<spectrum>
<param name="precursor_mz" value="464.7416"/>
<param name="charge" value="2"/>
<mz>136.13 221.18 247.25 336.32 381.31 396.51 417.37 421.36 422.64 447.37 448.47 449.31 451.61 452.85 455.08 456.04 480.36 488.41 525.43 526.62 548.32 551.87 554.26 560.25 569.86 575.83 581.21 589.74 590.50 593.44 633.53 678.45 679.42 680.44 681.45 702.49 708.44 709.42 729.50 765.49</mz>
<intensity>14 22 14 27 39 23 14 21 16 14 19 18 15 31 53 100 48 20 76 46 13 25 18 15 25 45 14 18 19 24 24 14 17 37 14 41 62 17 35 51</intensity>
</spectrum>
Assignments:
* 381.31 = y3 +SFK
* 480.36 = y4 +V
* 593.44 = y5 +I
* 708.44 = y6 +D
* 765.49 = y7 +G
* 221.18 = b2 +YG
* 336.32 = b3 +D
* 548.32 = b5 +IV
* 456.04 = p-H2O²⁺
* 709.42 = y6 isotope
Best candidate: YGDIVSFK [high, 99%]
PTMs: none | Chemical formula: C44H65N9O13 | Precursor error: -1.7 ppm | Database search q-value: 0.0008 | Observed mass: 927.469 Da | Stretches of unproven order: S6-K8

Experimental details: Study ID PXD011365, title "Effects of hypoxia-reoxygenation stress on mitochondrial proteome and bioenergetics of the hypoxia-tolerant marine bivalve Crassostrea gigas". Sample origin: Magallana gigas. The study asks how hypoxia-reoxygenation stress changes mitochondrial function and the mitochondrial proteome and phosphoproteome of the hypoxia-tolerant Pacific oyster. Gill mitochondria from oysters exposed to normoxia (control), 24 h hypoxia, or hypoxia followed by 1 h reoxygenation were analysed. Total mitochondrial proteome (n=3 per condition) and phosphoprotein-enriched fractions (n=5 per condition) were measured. Sample details: material: gill mitochondria; extract: phosphoprotein-enriched mitochondrial proteins. The proteins were cleaved with trypsin. Low-resolution MS/MS; allow 0.5 m/z on fragment masses.